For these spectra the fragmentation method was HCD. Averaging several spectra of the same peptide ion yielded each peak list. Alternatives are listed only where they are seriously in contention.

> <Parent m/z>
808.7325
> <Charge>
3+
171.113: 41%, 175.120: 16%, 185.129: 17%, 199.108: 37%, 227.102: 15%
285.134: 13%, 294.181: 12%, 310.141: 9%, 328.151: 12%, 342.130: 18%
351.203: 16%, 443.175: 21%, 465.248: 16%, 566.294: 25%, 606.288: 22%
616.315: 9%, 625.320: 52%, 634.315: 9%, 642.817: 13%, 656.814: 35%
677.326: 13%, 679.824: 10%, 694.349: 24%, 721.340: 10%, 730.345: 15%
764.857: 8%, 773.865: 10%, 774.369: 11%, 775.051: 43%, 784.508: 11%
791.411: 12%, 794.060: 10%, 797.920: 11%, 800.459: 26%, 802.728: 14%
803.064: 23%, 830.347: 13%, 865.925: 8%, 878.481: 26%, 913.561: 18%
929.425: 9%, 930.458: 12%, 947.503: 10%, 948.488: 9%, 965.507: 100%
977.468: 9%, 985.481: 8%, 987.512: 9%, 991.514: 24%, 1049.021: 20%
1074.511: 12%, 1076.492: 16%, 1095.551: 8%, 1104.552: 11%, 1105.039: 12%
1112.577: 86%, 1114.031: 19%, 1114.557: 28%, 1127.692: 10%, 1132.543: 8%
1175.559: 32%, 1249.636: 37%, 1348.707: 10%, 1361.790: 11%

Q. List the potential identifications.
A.
#1 TPEDGSKDVFVHFSAIQTNGFK (prob. 0.99)

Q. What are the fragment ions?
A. y2 294.181, y3 351.203, y4 465.248, y5 566.294, y6 694.349, y8 878.481, y9 965.507, y10 1112.577, y11 1249.636, y11^2 625.320, y12 1348.707, y14^2 797.920, y18^2 991.514, y19^2 1049.021, y21^3 775.051, b2 199.108, b3 328.151, b4 443.175, b8 830.347, b9 929.425, b10 1076.492, b11 1175.559, b12^2 656.814, b13^2 730.345, b14^2 773.865, b16^2 865.925, y6-17 677.326, y9-18 947.503, y9-17 948.488, y10-17 1095.551, y11-18^2 616.315, y20-18^2 1104.552, y20-17^2 1105.039, b3-18 310.141, b13-18^2 721.340, b14-18^2 764.857, a2 171.113, parent-18^3 802.728, parent-17^3 803.064, internal AI 185.129, internal PE 227.102, internal HF 285.134, internal PED 342.130, b14^2 isotope 774.369